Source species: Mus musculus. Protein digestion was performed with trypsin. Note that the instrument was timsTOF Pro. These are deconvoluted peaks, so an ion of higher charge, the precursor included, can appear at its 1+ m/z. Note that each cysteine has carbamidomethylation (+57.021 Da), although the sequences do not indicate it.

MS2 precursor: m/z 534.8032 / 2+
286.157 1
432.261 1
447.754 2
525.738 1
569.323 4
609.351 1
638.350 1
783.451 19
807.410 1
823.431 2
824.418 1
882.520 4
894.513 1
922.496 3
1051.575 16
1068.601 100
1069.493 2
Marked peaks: prec (1068.601) | y5 (783.451) | y4 (569.323) | y6 (882.520) | b6 (922.496) | b5 (823.431) | b2 (286.157) | y3 (432.261)
Assignment: WVK(hib)HWVK
Probability: 0.90
Other possibilities: none
Mods: hydroxyisobutyrylation on K3
Calculated monoisotopic mass: 1067.5916 Da
Mass error: +0.2 ppm
Intensity explained: 83%
Bonds covered: 6 of 6
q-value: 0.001
Protein's organism: Mus musculus
Order not shown by the fragments: none